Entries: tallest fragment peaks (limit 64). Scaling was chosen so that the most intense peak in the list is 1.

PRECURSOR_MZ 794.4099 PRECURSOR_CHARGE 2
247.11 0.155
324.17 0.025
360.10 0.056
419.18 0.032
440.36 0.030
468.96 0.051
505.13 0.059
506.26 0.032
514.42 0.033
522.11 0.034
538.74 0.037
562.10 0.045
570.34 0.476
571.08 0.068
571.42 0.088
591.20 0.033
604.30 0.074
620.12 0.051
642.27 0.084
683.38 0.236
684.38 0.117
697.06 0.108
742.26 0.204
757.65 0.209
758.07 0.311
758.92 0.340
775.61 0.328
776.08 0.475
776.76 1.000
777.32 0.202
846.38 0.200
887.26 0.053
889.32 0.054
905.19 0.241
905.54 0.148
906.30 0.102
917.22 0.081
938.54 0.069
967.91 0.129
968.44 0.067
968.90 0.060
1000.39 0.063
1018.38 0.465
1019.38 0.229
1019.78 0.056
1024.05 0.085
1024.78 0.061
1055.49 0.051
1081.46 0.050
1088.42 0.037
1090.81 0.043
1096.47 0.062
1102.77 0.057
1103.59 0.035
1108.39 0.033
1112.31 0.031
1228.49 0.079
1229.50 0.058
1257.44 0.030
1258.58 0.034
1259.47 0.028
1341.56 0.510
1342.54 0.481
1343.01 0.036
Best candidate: TVEPEWYLPILPM
How sure: 99%
Precursor error: -0.1 ppm; Intensity explained: 42%; Bond coverage: 6 of 12; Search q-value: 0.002; Protein match: DNA topoisomerase 2 (TOP2, P06786); Location: 812-824; Peptide ends: one end was not made by the enzyme; Order taken from the database: T1-E3, P4-W6, P9-I10, P12-M13
Fragment ions:
247.11 → y2
360.10 → y3
570.34 → y5
683.38 → y6
684.38 → y6 13C
742.26 → b6
846.38 → y7
887.26 → b7-H2O
905.19 → b7
1000.39 → b8-H2O
1018.38 → b8
1019.38 → b8 13C
1228.49 → b10
1229.50 → b10 13C
1258.58 → y10
1259.47 → y10 13C
1341.56 → b11
1342.54 → b11 13C

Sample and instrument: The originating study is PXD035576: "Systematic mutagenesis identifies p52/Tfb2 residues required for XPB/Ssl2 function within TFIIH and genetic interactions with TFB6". The sample under study is from Saccharomyces cerevisiae. The sample: material: Rad3-protein A immunoprecipitate (TFIIH) from whole-cell extract; medium: CSM minus leucine; extract: IgG pull-down, TEV elution, trypsin digest. Protease: trypsin. Analysis was carried out on Orbitrap Eclipse. Fragment m/z values are accurate only to about 0.5.